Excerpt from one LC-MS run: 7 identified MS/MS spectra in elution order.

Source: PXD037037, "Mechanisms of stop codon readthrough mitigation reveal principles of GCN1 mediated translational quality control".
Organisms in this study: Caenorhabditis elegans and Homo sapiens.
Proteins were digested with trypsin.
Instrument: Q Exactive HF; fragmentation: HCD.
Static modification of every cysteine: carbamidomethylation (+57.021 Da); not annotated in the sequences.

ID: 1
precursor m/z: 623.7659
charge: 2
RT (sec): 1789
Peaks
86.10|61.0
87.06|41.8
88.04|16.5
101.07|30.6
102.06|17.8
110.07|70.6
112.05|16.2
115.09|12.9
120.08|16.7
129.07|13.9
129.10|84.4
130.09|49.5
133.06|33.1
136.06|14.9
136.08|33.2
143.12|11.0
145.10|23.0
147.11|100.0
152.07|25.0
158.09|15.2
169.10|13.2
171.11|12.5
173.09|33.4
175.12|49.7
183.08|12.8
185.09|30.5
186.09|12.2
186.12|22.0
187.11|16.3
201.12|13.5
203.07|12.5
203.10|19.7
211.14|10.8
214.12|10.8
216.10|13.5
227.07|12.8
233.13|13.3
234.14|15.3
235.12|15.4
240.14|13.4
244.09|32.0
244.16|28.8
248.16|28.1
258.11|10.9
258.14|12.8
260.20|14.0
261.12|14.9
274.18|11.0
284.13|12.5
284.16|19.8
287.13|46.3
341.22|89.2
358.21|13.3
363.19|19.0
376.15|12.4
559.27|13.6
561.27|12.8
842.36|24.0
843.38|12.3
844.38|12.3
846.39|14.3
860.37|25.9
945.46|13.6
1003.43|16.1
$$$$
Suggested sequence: DQCQEMNPPK
ID confidence: 90%
Other possibilities: nothing close
Modified residues: only the fixed ones | Elemental formula: C49H79N15O19S2 | Calculated monoisotopic mass: 1245.5118 Da | Error: +4.4 ppm | Backbone bonds with an ion: 4 of 9 | Taxon: Caenorhabditis elegans | Neutral mass: 1245.517 Da
Peaks accounted for:
m/z 87.06: Imm-N
m/z 88.04: a1
m/z 101.07: Imm-Q
m/z 102.06: Imm-E
m/z 129.10: y1-H2O
m/z 130.09: y1-NH3
m/z 147.11: y1
m/z 216.10: a2
m/z 227.07: b2-NH3
m/z 244.09: b2
m/z 244.16: y2
m/z 341.22: y3
m/z 1003.43: y8

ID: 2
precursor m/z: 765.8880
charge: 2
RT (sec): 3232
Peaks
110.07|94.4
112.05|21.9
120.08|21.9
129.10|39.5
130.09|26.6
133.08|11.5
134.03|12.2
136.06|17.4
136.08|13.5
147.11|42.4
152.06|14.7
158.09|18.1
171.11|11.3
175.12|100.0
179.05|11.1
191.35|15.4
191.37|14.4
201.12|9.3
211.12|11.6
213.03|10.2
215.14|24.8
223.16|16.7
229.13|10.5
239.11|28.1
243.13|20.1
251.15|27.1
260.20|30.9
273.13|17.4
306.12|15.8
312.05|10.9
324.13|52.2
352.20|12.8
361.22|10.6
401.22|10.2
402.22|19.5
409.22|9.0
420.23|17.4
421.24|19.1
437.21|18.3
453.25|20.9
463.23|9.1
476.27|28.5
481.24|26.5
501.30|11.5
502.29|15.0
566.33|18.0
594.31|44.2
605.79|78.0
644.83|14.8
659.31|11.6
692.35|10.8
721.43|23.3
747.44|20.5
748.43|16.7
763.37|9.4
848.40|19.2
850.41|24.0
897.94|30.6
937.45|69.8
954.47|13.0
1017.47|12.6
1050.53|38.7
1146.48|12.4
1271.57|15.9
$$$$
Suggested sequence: LETHLSGTTDSELK
ID confidence: 99%
Other possibilities: nothing close
Modified residues: none | Elemental formula: C64H107N17O26 | Calculated monoisotopic mass: 1529.7573 Da | Error: +2.7 ppm | Backbone bonds with an ion: 9 of 13 | Taxon: Caenorhabditis elegans | Neutral mass: 1529.761 Da
Peaks accounted for:
m/z 110.07: Imm-H
m/z 129.10: y1-H2O
m/z 130.09: y1-NH3
m/z 147.11: y1
m/z 215.14: a2
m/z 243.13: b2
m/z 260.20: y2
m/z 352.20: THL internal
m/z 453.25: a4
m/z 463.23: b4-H2O
m/z 476.27: y4
m/z 481.24: b4
m/z 594.31: y11^2
m/z 644.83: y12^2
m/z 692.35: y6
m/z 850.41: y8
m/z 937.45: y9
m/z 1050.53: y10
m/z 1271.57: b12

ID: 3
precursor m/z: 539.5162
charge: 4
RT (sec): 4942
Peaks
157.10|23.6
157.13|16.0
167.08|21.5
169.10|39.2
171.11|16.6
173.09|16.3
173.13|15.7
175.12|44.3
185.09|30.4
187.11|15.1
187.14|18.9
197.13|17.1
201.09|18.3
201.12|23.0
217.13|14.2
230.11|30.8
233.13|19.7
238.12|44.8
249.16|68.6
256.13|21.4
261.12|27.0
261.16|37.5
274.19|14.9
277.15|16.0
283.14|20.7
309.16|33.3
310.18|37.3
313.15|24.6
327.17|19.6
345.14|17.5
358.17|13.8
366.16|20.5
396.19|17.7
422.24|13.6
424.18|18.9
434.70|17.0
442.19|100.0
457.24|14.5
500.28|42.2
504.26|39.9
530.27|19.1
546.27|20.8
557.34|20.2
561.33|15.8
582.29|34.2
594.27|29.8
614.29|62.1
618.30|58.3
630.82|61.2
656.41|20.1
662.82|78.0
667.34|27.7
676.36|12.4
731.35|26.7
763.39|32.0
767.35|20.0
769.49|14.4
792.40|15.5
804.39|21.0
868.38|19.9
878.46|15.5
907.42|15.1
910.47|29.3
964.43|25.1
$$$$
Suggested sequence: LYPSAADIPPYVHHGTM(ox)NR
ID confidence: 90%
Other possibilities: nothing close
Modified residues: oxidation on M17 | Elemental formula: C96H143N27O28S | Calculated monoisotopic mass: 2154.0317 Da | Error: +1.9 ppm | Backbone bonds with an ion: 7 of 18 | Taxon: Caenorhabditis elegans | Neutral mass: 2154.036 Da
Peaks accounted for:
m/z 175.12: y1
m/z 230.11: SAA internal
m/z 238.12: PSA-H2O internal
m/z 249.16: a2
m/z 256.13: PSA internal
m/z 277.15: b2
m/z 327.17: PSAA internal
m/z 345.14: SAAD internal
m/z 358.17: PPY internal
m/z 366.16: y6^2
m/z 434.70: y7^2
m/z 442.19: PSAAD internal
m/z 457.24: PPYV internal
m/z 530.27: y5-CH4SO
m/z 582.29: y10-CH4SO^2
m/z 594.27: y5
m/z 614.29: y10^2
m/z 630.82: y11-CH4SO^2
m/z 662.82: y11^2
m/z 804.39: y7-CH4SO
m/z 868.38: y7
m/z 910.47: b9-H2O

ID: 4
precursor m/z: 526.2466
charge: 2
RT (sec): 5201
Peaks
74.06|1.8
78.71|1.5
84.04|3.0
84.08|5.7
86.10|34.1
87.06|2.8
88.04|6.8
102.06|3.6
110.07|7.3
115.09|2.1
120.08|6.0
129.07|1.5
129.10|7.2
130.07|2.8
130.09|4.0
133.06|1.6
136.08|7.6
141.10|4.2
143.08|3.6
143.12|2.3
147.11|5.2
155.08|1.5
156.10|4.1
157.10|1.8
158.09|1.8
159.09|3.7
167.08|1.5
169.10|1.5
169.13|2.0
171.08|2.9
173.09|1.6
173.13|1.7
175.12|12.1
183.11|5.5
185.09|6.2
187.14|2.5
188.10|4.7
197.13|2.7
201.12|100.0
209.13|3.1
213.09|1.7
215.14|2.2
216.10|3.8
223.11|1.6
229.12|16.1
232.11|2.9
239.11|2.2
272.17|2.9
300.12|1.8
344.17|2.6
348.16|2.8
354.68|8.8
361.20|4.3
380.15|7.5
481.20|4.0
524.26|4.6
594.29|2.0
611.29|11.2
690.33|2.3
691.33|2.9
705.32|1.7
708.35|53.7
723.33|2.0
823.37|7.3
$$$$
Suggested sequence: DIDPSYWR
ID confidence: 99%
Other possibilities: nothing close
Modified residues: none | Elemental formula: C48H66N12O15 | Calculated monoisotopic mass: 1050.4771 Da | Error: +1.5 ppm | Backbone bonds with an ion: 6 of 7 | Taxon: Caenorhabditis elegans | Neutral mass: 1050.479 Da
Peaks accounted for:
m/z 86.10: Imm-L/I
m/z 88.04: a1
m/z 136.08: Imm-Y
m/z 157.10: PS-CO internal
m/z 158.09: y1-NH3
m/z 159.09: Imm-W
m/z 167.08: PS-H2O internal
m/z 175.12: y1
m/z 185.09: PS internal
m/z 201.12: a2
m/z 213.09: DP internal
m/z 229.12: b2
m/z 300.12: DPS internal
m/z 344.17: y2-NH3
m/z 348.16: PSY internal
m/z 354.68: y5^2
m/z 361.20: y2
m/z 524.26: y3
m/z 611.29: y4
m/z 690.33: y5-H2O
m/z 691.33: y5-NH3
m/z 708.35: y5
m/z 823.37: y6

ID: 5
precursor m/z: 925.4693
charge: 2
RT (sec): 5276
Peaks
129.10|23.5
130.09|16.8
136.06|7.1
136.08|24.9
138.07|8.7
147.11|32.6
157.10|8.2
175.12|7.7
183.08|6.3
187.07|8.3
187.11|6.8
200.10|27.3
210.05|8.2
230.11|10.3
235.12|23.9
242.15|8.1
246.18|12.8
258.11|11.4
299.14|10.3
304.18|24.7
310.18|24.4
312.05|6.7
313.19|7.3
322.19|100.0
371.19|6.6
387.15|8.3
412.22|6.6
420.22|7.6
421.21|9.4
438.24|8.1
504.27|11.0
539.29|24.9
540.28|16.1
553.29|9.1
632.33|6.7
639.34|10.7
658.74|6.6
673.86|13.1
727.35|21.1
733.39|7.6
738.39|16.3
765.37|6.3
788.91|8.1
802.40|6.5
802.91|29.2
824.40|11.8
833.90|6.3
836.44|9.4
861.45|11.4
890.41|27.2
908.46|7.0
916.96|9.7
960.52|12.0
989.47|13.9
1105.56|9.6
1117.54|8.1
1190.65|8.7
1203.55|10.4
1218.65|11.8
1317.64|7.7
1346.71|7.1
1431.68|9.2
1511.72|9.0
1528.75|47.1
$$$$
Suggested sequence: LAHPSNLQVYGMTQYK
ID confidence: 99%
Other possibilities: nothing close
Modified residues: none | Elemental formula: C83H128N22O24S | Calculated monoisotopic mass: 1848.9193 Da | Error: +2.6 ppm | Backbone bonds with an ion: 10 of 15 | Taxon: Caenorhabditis elegans | Neutral mass: 1848.924 Da
Peaks accounted for:
m/z 129.10: y1-H2O
m/z 130.09: y1-NH3
m/z 136.08: Imm-Y
m/z 147.11: y1
m/z 230.11: TQ internal
m/z 235.12: HP internal
m/z 242.15: LQ internal
m/z 299.14: PSN internal
m/z 304.18: b3-H2O
m/z 310.18: y2
m/z 322.19: b3
m/z 412.22: PSNL internal
m/z 420.22: y3-H2O
m/z 421.21: y3-NH3
m/z 438.24: y3
m/z 539.29: y4
m/z 540.28: PSNLQ internal
m/z 553.29: b10-H2O^2
m/z 727.35: y6
m/z 733.39: b7
m/z 824.40: y14-H2O^2
m/z 861.45: b8
m/z 890.41: y7
m/z 916.96: p-NH3^2
m/z 960.52: b9
m/z 989.47: y8
m/z 1117.54: y9
m/z 1431.68: y12
m/z 1511.72: y13-NH3
m/z 1528.75: y13

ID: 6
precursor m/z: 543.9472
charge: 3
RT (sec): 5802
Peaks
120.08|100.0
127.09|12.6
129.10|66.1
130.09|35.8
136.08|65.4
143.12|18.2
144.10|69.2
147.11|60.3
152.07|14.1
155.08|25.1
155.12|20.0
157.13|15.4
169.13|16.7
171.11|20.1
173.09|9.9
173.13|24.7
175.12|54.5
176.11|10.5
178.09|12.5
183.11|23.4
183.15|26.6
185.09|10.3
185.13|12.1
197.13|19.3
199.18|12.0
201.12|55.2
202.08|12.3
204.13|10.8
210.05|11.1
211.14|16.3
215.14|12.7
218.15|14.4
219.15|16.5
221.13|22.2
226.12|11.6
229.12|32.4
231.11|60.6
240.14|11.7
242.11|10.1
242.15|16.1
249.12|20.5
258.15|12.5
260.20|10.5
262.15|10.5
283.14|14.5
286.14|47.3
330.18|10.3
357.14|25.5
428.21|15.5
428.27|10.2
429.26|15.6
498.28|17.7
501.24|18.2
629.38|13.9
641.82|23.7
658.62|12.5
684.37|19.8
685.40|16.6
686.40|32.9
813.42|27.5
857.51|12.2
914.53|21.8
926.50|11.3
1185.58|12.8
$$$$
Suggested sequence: FTVPGSDIESVHVSR
ID confidence: 99%
Other possibilities: nothing close
Modified residues: none | Elemental formula: C71H112N20O24 | Calculated monoisotopic mass: 1628.8158 Da | Error: +2.4 ppm | Backbone bonds with an ion: 9 of 14 | Taxon: Caenorhabditis elegans | Neutral mass: 1628.820 Da
Peaks accounted for:
m/z 120.08: Imm-F
m/z 175.12: y1
m/z 221.13: a2
m/z 231.11: b2-H2O
m/z 242.11: PGS internal
m/z 249.12: b2
m/z 262.15: y2
m/z 330.18: b3-H2O
m/z 357.14: PGSD internal
m/z 428.21: y12^3
m/z 498.28: y4
m/z 641.82: y12^2
m/z 684.37: y6
m/z 813.42: y7
m/z 926.50: y8
m/z 1185.58: y11

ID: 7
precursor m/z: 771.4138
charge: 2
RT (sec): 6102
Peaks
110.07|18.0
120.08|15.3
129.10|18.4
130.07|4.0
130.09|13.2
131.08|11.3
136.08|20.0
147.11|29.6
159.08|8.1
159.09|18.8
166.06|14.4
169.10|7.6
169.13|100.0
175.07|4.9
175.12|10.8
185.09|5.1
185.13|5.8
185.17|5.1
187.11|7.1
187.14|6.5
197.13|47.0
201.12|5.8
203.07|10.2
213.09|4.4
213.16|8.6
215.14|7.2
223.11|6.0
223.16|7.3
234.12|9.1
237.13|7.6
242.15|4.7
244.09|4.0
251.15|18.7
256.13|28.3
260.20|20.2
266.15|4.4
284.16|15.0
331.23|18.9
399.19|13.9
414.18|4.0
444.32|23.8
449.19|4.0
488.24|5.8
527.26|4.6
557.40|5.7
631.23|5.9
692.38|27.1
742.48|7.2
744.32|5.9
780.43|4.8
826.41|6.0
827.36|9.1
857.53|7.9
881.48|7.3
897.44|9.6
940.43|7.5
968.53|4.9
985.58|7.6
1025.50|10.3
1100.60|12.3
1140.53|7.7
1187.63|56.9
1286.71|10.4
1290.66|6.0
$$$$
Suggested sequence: SAPVSDQDNAILALK
ID confidence: 99%
Other possibilities: nothing close
Modified residues: none | Elemental formula: C66H112N18O24 | Calculated monoisotopic mass: 1540.8097 Da | Error: +2.2 ppm | Backbone bonds with an ion: 10 of 14 | Taxon: Caenorhabditis elegans | Neutral mass: 1540.813 Da
Peaks accounted for:
m/z 129.10: y1-H2O
m/z 130.09: y1-NH3
m/z 131.08: a2
m/z 147.11: y1
m/z 159.08: b2
m/z 256.13: b3
m/z 260.20: y2
m/z 266.15: PVS-H2O internal
m/z 284.16: PVS internal
m/z 331.23: y3
m/z 399.19: PVSD internal
m/z 444.32: y4
m/z 557.40: y5
m/z 692.38: y13^2
m/z 742.48: y7
m/z 968.53: y9-NH3
m/z 1100.60: y10
m/z 1187.63: y11
m/z 1286.71: y12